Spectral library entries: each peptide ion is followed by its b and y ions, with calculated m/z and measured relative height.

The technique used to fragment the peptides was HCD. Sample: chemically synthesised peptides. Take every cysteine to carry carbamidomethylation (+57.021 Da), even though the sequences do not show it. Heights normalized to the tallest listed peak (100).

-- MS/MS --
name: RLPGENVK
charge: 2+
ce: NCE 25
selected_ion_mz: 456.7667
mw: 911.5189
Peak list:
667.352  100% b6, 766.421  90% b7, 147.113  71% y1, 553.309  30% b5
270.192  25% b2, 246.181  21% y2, 643.341  17% y6, 360.224  14% y3
334.180  12% b6++, 383.714  8% b7++, 756.425  7% y7, 546.288  5% y5
277.158  2% b5++

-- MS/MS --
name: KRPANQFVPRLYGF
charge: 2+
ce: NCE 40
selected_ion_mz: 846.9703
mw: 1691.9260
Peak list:
285.203  100% b2, 752.409  79% y6, 941.532  49% b8, 842.463  36% b7
851.477  31% y7, 223.108  30% y2, 597.846  30% b10++, 998.546  30% y8
166.086  26% y1, 1408.737  25% y12, 695.395  21% b6, 421.735  18% b7++
567.336  16% b5, 1126.604  15% y9, 471.269  11% b8++, 1240.647  11% y10
386.171  10% y3, 782.923  10% y13++, 1311.684  10% y11, 654.388  7% b11++
655.356  5% y5, 764.431  5% b13++, 1038.584  5% b9, 453.293  3% b4
499.255  3% y4, 704.872  3% y12++, 735.920  2% b12++

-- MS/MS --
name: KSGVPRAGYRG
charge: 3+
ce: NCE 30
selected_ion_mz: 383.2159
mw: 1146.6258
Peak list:
510.273  100% y10++, 466.757  17% y9++, 388.712  5% y7++, 523.262  3% y5
438.246  1% y8++, 452.225  1% y4

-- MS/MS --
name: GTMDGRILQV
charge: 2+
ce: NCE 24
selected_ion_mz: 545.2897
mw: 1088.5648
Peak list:
844.435  100% b8, 800.462  63% y7, 486.750  60% b9++, 931.503  42% y8
246.145  36% y2, 466.255  34% y8++, 972.493  27% b9, 685.436  25% y6
731.350  20% b7, 118.086  19% y1, 159.076  19% b2, 405.144  12% b4
422.721  9% b8++, 359.229  7% y3, 618.266  7% b6, 516.779  6% y9++
628.414  4% y5, 290.117  3% b3